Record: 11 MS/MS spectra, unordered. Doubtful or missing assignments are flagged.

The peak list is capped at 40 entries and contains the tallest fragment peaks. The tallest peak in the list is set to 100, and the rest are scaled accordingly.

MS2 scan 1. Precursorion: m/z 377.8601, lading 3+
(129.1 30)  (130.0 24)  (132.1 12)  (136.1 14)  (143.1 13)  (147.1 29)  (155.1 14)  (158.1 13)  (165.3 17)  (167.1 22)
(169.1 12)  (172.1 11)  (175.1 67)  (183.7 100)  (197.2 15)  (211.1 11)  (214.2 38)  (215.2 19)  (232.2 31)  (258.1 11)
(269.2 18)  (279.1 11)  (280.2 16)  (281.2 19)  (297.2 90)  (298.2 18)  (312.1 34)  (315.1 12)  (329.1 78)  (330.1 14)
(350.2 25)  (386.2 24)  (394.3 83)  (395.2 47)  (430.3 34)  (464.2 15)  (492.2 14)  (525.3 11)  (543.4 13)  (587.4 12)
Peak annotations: 175.1 [y1 +R] | 232.2 [y2 +G] | 329.1 [y3 +P] | 165.3 [y3^2] | 430.3 [y4 +T] | 543.4 [y5 +L] | 214.2 [b2 +RG] | 492.2 [b4 +T[+79.9663]P] | 158.1 [y1-NH3] | 297.2 [b3-H3PO4] | 394.3 [b4-H3PO4] | 464.2 [a4]
Peptide: RGT[+79.9663]PPLTPGR (moderate, 70%); or RGTPPLT[+79.9663]PGR (very weak, 30%)
Same sequence; the site is what is uncertain.
Taxon: Mus musculus | Neutral mass: 1130.558 Da

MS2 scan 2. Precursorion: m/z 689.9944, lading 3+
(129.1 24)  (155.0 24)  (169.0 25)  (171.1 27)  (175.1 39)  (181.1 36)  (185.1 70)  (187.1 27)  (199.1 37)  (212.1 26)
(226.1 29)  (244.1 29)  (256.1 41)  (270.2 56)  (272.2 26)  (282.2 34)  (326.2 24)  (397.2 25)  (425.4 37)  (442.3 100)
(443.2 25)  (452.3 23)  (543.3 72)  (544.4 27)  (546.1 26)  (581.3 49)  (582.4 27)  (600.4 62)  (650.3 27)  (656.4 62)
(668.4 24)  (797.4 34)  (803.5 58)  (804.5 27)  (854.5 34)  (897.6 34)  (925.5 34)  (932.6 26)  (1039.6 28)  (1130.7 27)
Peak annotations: -
Peptide: unknown
Neutral mass: 2066.961 Da

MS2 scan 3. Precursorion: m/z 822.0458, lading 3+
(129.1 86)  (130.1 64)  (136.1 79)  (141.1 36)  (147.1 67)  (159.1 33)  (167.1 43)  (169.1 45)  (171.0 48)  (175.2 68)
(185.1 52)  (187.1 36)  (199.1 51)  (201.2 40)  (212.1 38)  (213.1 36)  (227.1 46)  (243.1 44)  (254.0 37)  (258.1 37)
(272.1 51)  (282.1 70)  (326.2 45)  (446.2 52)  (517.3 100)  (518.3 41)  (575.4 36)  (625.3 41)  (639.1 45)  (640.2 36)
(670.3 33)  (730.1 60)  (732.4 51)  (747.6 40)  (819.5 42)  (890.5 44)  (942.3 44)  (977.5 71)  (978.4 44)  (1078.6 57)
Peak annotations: 175.2 [y1 +R] | 517.3 [y5] | 732.4 [y7 +SK] | 819.5 [y8 +S] | 890.5 [y9 +A] | 977.5 [y10 +S] | 1078.6 [y11 +T] | 747.6 [y15^2] | 942.3 [y18^2 +LFE] | 272.1 [b3-H3PO4] | 518.3 [y5+i] | 978.4 [y10+i]
Peptide: TTS[+79.9663]PDLFESQSLTSASSKPSSAR (moderate, 65%); or TT[+79.9663]SPDLFESQSLTSASSKPSSAR (very weak, 25%); or T[+79.9663]TSPDLFESQSLTSASSKPSSAR (very weak, 5%)
Same sequence; the site is what is uncertain.
Taxon: Mus musculus | Neutral mass: 2463.116 Da

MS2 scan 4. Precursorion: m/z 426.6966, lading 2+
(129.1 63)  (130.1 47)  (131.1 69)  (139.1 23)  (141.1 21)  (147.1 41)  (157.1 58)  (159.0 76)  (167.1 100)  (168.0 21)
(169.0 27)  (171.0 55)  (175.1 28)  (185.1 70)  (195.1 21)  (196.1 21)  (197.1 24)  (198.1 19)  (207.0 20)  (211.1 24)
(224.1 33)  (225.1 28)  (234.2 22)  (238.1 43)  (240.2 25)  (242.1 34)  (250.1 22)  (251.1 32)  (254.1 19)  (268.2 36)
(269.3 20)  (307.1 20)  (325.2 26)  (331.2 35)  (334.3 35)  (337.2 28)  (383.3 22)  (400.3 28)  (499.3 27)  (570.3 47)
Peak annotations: 147.1 [y1 +K] | 234.2 [y2 +S] | 331.2 [y3 +P] | 383.3 [y7^2] | 185.1 [b2 +SP] | 129.1 [y1-H2O] | 400.3 [y4-H3PO4] | 499.3 [y5-H3PO4] | 570.3 [y6-H3PO4] | 167.1 [b2-H2O] | 238.1 [b3-H2O] | 337.2 [b4-H2O] | 157.1 [a2]
Peptide: SPAVS[+79.9663]PSK (very strong, 99%)
Explained intensity: 41% | Backbone bonds with an ion: 5 of 7 | Taxon: Mus musculus | Neutral mass: 851.379 Da | Residues the ladder does not order: A3-S5

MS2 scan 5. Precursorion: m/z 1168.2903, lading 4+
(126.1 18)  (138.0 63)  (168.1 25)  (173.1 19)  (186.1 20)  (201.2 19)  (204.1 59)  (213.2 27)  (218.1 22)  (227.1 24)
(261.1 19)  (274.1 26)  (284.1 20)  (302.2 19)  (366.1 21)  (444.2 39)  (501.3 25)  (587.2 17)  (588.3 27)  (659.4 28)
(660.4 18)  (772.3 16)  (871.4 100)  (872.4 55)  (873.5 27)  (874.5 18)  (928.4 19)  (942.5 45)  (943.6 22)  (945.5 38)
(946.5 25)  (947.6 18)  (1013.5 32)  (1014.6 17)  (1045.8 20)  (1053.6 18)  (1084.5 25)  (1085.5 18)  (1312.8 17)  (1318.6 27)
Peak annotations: -
Peptide: none found
Neutral mass: 4669.132 Da

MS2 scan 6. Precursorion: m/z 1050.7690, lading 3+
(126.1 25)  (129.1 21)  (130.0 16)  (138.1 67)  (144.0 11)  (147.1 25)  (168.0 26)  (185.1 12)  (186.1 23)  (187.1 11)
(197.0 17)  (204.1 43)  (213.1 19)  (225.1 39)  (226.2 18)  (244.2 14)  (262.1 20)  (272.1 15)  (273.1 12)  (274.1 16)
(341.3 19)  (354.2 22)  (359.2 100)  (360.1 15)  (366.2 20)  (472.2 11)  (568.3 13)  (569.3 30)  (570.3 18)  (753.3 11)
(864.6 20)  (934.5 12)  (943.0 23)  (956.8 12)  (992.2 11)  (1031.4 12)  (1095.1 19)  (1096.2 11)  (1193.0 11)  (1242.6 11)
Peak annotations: -
Peptide: not identified
Neutral mass: 3149.285 Da

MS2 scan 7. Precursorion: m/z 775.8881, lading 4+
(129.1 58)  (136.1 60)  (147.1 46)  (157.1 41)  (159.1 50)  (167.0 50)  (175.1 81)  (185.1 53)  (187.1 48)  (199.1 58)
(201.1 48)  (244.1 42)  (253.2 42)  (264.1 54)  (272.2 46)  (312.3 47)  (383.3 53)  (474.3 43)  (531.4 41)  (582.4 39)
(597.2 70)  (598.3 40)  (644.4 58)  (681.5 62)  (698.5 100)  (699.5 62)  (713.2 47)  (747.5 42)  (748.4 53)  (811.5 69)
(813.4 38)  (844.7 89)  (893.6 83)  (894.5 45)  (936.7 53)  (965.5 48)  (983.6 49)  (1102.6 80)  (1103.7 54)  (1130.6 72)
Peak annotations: 175.1 [y1 +R] | 312.3 [y2 +H] | 383.3 [y3 +A] | 698.5 [y6 +TTL] | 811.5 [y7 +L] | 893.6 [y16^2] | 1102.6 [y20^2] | 582.4 [b5] | 681.5 [b6 +V] | 983.6 [b9 +QSS] | 1130.6 [b10 +F] | 844.7 [y16-H3PO4^2 or y15^2]
Peptide: LRPQSVQSSFPSPPS[+79.9663]PSSDVQLTTLAHR at M+1 (moderate, 65%); or LRPQSVQSSFPSPPSPS[+79.9663]SDVQLTTLAHR at M+1 (very weak, 10%); or LRPQSVQSSFPSPPSPSS[+79.9663]DVQLTTLAHR at M+1 (very weak, 10%); or LRPQSVQSSFPS[+79.9663]PPSPSSDVQLTTLAHR at M+1 (very weak, 10%)
Same sequence; the site is what is uncertain.
Taxon: Mus musculus | Neutral mass: 3099.523 Da (M+1 peak)

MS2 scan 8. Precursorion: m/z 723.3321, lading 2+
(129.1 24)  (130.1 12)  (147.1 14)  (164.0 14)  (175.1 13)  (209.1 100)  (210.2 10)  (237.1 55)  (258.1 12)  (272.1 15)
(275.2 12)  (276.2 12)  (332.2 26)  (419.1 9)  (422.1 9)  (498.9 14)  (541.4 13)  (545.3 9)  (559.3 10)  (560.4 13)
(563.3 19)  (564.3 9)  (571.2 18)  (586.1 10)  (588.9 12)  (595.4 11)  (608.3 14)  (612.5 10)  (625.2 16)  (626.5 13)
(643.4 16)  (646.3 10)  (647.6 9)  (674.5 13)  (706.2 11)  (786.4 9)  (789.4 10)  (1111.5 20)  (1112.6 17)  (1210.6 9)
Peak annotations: 147.1 [y1 +K] | 275.2 [y2 +Q] | 422.1 [y3 +F] | 559.3 [y4 +H] | 237.1 [b2 +HV] | 129.1 [y1-H2O] | 258.1 [y2-NH3] | 541.4 [y4-H2O] | 1111.5 [y10-H3PO4] | 1210.6 [y11-H3PO4] | 332.2 [b3-H2O] | 419.1 [b4-H3PO4] | 563.3 [b6-H3PO4] | 643.4 [b6-H2O] | 789.4 [b8-H3PO4] | 209.1 [a2] | 674.5 [prec-H3PO4^2] | 564.3 [b6-H3PO4+i] | 1112.6 [y10-H3PO4+i]
Peptide: HVLS[+79.9663]GSPEHFQK (moderate, 70%); or HVLSGS[+79.9663]PEHFQK (very weak, 30%)
Same sequence; the site is what is uncertain.
Taxon: Mus musculus | Neutral mass: 1444.650 Da

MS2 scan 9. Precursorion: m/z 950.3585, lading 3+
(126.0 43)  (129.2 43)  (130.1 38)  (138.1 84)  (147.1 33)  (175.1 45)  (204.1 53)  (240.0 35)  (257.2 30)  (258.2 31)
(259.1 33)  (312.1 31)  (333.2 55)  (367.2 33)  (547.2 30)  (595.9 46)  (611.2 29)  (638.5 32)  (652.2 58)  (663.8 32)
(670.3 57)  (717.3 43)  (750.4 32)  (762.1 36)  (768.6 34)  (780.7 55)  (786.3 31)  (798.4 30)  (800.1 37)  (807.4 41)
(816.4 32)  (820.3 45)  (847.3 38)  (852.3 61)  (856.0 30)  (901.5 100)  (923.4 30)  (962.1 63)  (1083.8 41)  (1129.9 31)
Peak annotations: -
Peptide: unidentified
Neutral mass: 2848.054 Da

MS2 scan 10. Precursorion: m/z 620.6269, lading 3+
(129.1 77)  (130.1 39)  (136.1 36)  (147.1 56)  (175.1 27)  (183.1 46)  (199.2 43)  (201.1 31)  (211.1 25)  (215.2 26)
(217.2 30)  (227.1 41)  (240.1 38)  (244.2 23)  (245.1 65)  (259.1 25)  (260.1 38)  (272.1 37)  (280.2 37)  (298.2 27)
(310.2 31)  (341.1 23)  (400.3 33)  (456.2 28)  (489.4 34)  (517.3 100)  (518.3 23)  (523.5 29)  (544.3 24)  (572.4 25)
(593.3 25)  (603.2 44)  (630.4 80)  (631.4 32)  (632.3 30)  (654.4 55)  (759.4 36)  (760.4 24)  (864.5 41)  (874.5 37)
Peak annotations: -
Peptide: none found
Neutral mass: 1858.859 Da

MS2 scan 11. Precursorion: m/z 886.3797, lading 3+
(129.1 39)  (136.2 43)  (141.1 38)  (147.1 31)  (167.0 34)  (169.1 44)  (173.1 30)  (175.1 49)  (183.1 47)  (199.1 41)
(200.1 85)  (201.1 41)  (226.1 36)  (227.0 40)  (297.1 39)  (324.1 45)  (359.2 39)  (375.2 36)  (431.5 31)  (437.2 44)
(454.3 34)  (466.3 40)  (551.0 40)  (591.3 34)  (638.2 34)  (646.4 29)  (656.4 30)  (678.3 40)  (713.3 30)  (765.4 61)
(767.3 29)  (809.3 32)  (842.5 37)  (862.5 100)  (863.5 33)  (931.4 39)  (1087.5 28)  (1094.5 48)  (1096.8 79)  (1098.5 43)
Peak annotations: -
Peptide: no confident match
Neutral mass: 2656.117 Da

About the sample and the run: Organism: Mus musculus. Mass spectrometer: Orbitrap Fusion Lumos. Fragment m/z values are accurate only to about 0.5.